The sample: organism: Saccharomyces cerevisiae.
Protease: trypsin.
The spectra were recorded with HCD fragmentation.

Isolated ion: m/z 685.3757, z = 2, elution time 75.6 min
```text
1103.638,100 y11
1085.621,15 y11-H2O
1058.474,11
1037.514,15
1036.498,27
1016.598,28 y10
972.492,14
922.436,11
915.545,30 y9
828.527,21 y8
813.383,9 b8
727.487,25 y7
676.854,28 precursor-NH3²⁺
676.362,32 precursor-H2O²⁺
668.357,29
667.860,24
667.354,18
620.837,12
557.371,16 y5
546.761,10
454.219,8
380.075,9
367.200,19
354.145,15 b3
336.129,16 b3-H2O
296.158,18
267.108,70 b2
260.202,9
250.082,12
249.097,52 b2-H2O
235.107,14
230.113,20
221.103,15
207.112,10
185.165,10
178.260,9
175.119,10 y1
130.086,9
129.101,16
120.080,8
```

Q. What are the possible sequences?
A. EHSTSTGIGLVLR
Probability correct: 99%

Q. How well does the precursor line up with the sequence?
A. The computed m/z is 685.3753; the error is therefore +0.5 ppm.

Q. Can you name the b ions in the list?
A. b2, b3 and b8.

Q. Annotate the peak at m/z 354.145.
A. The ion b3 accounts for m/z 354.145: the first 3 residues (EHS), charge 1+.